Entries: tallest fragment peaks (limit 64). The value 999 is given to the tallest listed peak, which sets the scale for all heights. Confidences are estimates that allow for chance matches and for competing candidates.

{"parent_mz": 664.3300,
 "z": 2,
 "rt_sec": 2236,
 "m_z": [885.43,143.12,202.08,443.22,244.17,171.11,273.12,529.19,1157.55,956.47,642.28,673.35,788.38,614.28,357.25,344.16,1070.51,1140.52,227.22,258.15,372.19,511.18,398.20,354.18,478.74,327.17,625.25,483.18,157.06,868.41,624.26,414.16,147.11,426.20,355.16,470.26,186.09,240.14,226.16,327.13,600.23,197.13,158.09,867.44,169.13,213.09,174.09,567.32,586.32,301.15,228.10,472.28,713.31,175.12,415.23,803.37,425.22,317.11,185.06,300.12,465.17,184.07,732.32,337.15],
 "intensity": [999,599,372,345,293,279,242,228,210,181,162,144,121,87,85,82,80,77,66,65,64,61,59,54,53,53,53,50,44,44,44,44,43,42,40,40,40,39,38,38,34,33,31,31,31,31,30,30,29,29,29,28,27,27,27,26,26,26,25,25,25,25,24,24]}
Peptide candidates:
* AVSNAPDSNDLPK, probability 99%
Calculated monoisotopic mass: 1326.6416 Da | Error: +2.9 ppm | Intensity explained: 84% | Cleavages seen: 11 of 12 | Protein: Dentin sialophosphoprotein (si:dkey-229d11.5, E9QHY5) | Residues: 898-910
What each peak is: y1 (147.11), y2 (244.17), y3 (357.25), y4 (472.28), y5 (586.32), y6 (673.35), y7 (788.38), y8 (885.43), y9 (956.47), y9++ (478.74), y10 (1070.51), y11 (1157.55), b2 (171.11), b3 (258.15), b4 (372.19), b5 (443.22), y2-H2O (226.16), y8-NH3 (868.41), y11-NH3 (1140.52), b3-H2O (240.14), b4-H2O (354.18), b4-NH3 (355.16), b5-H2O (425.22), b5-NH3 (426.20), a2 (143.12), a5 (415.23), internal NA-CO (158.09), internal SN-CO (174.09), internal SN-H2O (184.07), internal NA (186.09), internal SN (202.08), internal PD (213.09), internal SNA (273.12), internal PDS (300.12), internal VSN (301.15), internal DSN (317.11), internal PDSN (414.16), internal PDSND (529.19), internal PDSNDL (642.28)

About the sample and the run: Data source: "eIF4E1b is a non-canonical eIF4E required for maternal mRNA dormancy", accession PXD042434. Sample from Danio rerio. Protease: trypsin. The data were collected using HCD fragmentation.